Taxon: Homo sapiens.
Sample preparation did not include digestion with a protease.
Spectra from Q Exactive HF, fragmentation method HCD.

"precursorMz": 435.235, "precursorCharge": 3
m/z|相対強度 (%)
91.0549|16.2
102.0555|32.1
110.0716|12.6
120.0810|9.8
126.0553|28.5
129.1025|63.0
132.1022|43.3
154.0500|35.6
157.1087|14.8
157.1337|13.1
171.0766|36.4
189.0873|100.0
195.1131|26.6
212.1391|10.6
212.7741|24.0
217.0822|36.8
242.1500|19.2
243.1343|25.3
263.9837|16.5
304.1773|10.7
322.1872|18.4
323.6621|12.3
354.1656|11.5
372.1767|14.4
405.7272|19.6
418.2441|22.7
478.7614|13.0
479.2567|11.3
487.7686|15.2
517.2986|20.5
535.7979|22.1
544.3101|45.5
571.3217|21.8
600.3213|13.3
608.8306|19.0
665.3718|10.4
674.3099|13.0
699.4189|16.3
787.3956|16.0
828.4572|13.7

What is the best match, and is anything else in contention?
#1 SEERTAIKEQL (99%)

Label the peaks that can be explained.
102.0555: immonium E
132.1022: y1
189.0873: a2
217.0822: b2
242.1500: y2-H2O
243.1343: y2-NH3
372.1767: y3-NH3
517.2986: y4
535.7979: y9-NH3^2
544.3101: y9^2
600.3213: y10-NH3^2
608.8306: y10^2
674.3099: b6
787.3956: b7

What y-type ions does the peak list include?
y1, y4, y9 and y10.

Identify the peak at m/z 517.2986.
That's y4 at m/z 517.2986, in other words the last 4 residues (KEQL), charge 1+.

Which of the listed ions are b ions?
b2, b6 and b7.

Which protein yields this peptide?
General vesicular transport factor p115 (USO1, O60763), residues 868 to 878.